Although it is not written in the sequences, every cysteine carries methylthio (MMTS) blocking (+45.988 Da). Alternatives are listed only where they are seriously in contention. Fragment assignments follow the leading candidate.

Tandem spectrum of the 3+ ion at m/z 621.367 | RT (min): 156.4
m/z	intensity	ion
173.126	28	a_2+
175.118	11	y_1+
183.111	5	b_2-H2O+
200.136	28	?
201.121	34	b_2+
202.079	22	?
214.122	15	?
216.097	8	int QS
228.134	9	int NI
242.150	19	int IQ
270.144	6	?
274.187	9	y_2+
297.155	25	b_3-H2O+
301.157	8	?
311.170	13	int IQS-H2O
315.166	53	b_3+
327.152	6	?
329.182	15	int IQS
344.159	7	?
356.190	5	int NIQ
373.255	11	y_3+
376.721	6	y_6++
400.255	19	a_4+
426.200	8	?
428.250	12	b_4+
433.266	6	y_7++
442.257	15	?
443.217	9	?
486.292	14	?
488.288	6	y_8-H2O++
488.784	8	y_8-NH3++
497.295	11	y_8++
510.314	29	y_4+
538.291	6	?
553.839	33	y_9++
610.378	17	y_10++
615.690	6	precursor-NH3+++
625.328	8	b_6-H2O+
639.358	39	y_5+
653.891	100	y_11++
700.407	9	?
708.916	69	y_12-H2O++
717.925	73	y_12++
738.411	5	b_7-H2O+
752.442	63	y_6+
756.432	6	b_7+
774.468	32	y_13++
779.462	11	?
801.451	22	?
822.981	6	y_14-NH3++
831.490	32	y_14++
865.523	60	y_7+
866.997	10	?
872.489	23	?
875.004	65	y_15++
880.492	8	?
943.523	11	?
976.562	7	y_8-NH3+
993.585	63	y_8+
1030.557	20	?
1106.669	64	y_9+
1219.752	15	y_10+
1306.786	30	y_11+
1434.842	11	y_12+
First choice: ISNIQSILQILEHVVR
Certainty: almost certain, 99%
Modified residues: none
Calculated mass: 1861.0785 Da
Cleavages seen: 15 of 15
Order taken from the database: none

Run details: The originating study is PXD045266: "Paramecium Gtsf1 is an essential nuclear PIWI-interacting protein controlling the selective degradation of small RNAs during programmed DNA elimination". Organism: Paramecium triaurelia. Sample conditions: strain: 51; material: whole cells; time: about 1.5 h before onset of autogamy; extract: anti-FLAG immunoprecipitation. Peptides were produced with trypsin as the protease. Note that the instrument was LTQ Orbitrap Elite.